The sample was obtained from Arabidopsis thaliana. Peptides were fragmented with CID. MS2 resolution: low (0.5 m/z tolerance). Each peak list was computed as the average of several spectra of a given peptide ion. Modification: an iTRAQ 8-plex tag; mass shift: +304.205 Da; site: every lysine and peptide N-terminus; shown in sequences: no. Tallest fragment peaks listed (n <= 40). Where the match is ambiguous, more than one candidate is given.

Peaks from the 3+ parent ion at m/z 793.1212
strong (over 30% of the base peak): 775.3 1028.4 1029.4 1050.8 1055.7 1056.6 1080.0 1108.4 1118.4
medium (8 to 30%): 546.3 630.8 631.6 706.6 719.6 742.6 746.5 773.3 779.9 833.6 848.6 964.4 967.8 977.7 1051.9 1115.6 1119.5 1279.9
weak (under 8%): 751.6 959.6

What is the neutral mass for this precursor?
2376.342 Da, calculated as (m/z − 1.00728) × 3.

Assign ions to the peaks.
742.6 y4 | 1055.7 y7 | 773.3 y9++ | 746.5 b4 | 833.6 b5 | 775.3 b9++ | 964.4 b13++ or y13-H2O++ | 1056.6 y7 13C

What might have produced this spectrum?
QLEASGKPESFSGK
Conf.: 0.99

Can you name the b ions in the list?
b4, b5 and b9.